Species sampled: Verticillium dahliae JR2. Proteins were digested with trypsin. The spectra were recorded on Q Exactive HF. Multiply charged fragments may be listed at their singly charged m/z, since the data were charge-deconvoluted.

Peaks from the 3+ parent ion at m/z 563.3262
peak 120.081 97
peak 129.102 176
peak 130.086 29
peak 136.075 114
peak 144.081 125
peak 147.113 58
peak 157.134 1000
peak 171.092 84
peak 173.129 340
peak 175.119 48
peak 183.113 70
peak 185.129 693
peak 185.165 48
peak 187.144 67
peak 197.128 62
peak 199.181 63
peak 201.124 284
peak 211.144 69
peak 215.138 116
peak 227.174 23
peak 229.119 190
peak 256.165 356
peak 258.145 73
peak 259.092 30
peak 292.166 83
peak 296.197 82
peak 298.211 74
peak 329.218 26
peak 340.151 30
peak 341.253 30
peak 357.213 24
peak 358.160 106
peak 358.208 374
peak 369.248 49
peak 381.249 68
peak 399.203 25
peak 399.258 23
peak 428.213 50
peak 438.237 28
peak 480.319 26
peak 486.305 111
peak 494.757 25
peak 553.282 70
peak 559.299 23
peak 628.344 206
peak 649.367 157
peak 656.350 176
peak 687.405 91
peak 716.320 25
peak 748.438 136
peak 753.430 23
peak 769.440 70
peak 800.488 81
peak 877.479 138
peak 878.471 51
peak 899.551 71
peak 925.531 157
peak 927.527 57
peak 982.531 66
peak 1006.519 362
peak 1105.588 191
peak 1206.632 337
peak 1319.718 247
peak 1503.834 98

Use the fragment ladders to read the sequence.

Precursor at m/z 563.3262 and 3+, hence neutral mass 1686.957 Da.

y series, C-terminal residue first, counted from water plus a proton (19.018):
y1 147.113: +128.095 = K
y3 358.208: +211.095 = maybe N + P; order not shown
y4 486.305: +128.097 = K
y5 649.367: +163.062 = Y
y6 748.438: +99.071 = V
y7 877.479: +129.041 = E
y8 1006.519: +129.040 = E
y9 1105.588: +99.069 = V
y10 1206.632: +101.044 = T
y11 1319.718: +113.086 = L/I
y13 1503.834: +184.116 = maybe A + L/I; order not shown
Delta (MH+ - last y): 184.13 = maybe A + L/I; order not shown

b series (read from the N-terminus; start 1.007, a proton):
b2 185.129: +184.122 = maybe A + L/I; order not shown
b3 256.165: +71.036 = A
b4 369.248: +113.083 = L/I

These singly charged ions give only part of the sequence: (184.122 Da)ALLTVEEVYK(211.095 Da)K. Leu and Ile weigh the same, so both are written L.

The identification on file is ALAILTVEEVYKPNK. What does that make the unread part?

AL accounts for the 184.122 gap (calc. 184.121).
PN accounts for the 211.095 gap (calc. 211.096).
Whole peptide: calculated 1686.956 Da, measured 1686.957.

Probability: 0.99
Fragment ions:
| m/z | ion |
|---|---|
| 129.102 | y1-H2O |
| 130.086 | y1-NH3 |
| 136.075 | imm(Y) |
| 147.113 | y1 |
| 157.134 | a2 |
| 171.092 | y3-NH3++ |
| 173.129 | int TV-CO |
| 183.113 | int TV-H2O |
| 185.129 | b2 |
| 187.144 | int LT-CO |
| 197.128 | int LT-H2O |
| 199.181 | int IL-CO |
| 201.124 | int TV |
| 215.138 | int LT |
| 227.174 | int IL |
| 229.119 | int VE |
| 256.165 | b3 |
| 259.092 | int EE |
| 292.166 | int YK |
| 298.211 | int LAI |
| 340.151 | int VEE-H2O |
| 341.253 | a4 |
| 358.160 | int VEE |
| 358.208 | y3 |
| 369.248 | b4 |
| 399.258 | int AILT |
| 486.305 | y4 |
| 494.757 | y8-H2O++ |
| 649.367 | y5 |
| 748.438 | y6 |
| 877.479 | y7 |
| 1006.519 | y8 |
| 1105.588 | y9 |
| 1206.632 | y10 |
| 1319.718 | y11 |
| 1503.834 | y13 |